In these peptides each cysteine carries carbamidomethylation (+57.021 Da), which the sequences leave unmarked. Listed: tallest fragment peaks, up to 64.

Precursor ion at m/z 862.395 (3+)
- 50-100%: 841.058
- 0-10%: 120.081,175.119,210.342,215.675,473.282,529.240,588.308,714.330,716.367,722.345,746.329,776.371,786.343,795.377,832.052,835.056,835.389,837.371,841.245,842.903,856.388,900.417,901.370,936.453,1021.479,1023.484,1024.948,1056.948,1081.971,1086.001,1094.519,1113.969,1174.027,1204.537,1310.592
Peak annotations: imm F (120.081); y1 (175.119); y4 (473.282); b8++ (529.240); y5 (588.308); y6 (716.367); b6-CH4SO (722.345); b12++ (746.329); y20+++ (776.371); b6 (786.343); b7-CH4SO (837.371); p-CH4SO+++ (841.058); y15++ (842.903); p-H2O+++ (856.388); y16++ (900.417); b7 (901.370); y8 (936.453); y18++ (1021.479); y9 (1023.484); b18++ (1056.948); y19++ (1086.001); y10 (1094.519); b19++ (1113.969); b9 (1204.537); y12 (1310.592)
What it could be:
#1 [Gln->pyro-Glu]-QM[Oxidation]RELEDRFASEASGYQDNIAR 0.99
Modified residues: cyclisation to pyroglutamate on the N-terminus and oxidation on M2; Chemical formula: C107H165N33O40S; Theoretical neutral mass: 2584.1612 Da; Share of listed intensity explained: 88%; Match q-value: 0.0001; Organism: Homo sapiens; Stretches of unproven order: Q1-M2, L5-E6, S11-E12, G15-Y16, I20-A21

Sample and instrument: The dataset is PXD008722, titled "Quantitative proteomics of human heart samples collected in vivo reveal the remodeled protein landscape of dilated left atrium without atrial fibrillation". This sample is of Homo sapiens origin. Sample conditions: material: right atrium biopsy; clinical group: mitral valve regurgitation; fraction: 9. Proteins were cut into peptides with trypsin. Instrument used: Q Exactive. Fragmentation used: HCD.